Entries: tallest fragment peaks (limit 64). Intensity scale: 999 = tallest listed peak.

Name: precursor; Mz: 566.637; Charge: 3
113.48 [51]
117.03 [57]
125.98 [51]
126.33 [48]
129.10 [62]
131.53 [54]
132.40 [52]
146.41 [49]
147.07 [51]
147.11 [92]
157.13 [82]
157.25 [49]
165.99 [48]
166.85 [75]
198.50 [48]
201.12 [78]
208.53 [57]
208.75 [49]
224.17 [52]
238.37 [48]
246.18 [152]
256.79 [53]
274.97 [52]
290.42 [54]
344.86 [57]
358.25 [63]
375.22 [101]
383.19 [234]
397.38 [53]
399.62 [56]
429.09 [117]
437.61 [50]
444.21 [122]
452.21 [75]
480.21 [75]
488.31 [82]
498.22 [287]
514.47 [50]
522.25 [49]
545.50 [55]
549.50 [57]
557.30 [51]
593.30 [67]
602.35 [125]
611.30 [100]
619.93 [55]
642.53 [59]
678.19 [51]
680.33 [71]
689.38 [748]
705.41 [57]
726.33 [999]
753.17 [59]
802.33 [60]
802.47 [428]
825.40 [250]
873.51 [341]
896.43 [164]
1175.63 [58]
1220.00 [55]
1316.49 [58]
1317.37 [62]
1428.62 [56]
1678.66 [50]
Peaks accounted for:
mz,ion
147.11,y1 +K
246.18,y2 +V
375.22,y3 +E
488.31,y4 +L
602.35,y5 +N
689.38,y6 +S
802.47,y7 +L
873.51,y8 +A
383.19,b4
498.22,b5 +D
611.30,b6 +L
726.33,b7 +D
825.40,b8 +V
896.43,b9 +A
129.10,y1-H2O
480.21,b5-H2O
593.30,b6-H2O
201.12,int. LS
444.21,int. SNLE
Match: PGLDDLDVALSNLEVK (99%)
Mods: none
Theoretical neutral mass: 1696.8883 Da
Matched intensity: 64%
Protein's organism: Homo sapiens
Precursor neutral mass: 1696.889 Da

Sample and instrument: The sample derives from Homo sapiens. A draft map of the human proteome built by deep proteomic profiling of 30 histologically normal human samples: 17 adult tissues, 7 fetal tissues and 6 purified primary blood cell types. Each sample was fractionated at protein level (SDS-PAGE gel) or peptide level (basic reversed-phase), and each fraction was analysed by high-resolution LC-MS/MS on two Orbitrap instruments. The sample: clinical group: histologically normal; time: adult; material: platelets; extract: SDS-PAGE gel protein fractionation; method: gel fractionation, LTQ Orbitrap Velos; fraction: 30. Spectra were acquired by HCD fragmentation.